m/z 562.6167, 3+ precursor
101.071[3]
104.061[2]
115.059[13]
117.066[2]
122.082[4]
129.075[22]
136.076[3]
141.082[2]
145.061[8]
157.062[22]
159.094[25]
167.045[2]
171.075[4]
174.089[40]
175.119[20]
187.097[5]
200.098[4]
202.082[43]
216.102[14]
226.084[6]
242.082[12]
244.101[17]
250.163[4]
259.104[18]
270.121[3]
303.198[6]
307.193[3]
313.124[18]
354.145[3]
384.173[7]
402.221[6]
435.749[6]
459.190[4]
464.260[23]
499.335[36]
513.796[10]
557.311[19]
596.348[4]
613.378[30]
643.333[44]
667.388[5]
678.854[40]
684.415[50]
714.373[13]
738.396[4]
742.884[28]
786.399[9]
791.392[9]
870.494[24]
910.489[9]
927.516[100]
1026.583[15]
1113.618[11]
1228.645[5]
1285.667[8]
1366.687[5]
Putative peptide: NSGAAGDSVGWANPVKR (99%)
Mods: none | Calculated mass: 1684.8281 Da | Share of listed intensity explained: 76% | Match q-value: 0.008 | Precursor neutral mass: 1684.828 Da
Peak labels:
175.119: y1+
499.335: y4+
613.378: y5+
307.193: y5++
684.415: y6+
870.494: y7+
435.749: y7++
927.516: y8+
464.260: y8++
1026.583: y9+
513.796: y9++
1113.618: y10+
557.311: y10++
1228.645: y11+
1285.667: y12+
643.333: y12++
678.854: y13++
714.373: y14++
742.884: y15++
786.399: y16++
202.082: b2+
259.104: b3+
596.348: y5-NH3+
667.388: y6-NH3+
910.489: y8-NH3+
174.089: a2+
117.066: internal-SG-CO
145.061: internal-SG
159.094: imm(W)

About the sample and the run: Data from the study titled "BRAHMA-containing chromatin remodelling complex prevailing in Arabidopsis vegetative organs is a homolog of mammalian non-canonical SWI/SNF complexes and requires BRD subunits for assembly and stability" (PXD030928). Origin (species): Arabidopsis thaliana. Recorded for this sample: strain: Col-0; extract: GFP-Trap immunoprecipitate, on-bead tryptic digest. The proteins underwent trypsin digestion. MS/MS acquired on Orbitrap Exploris 480.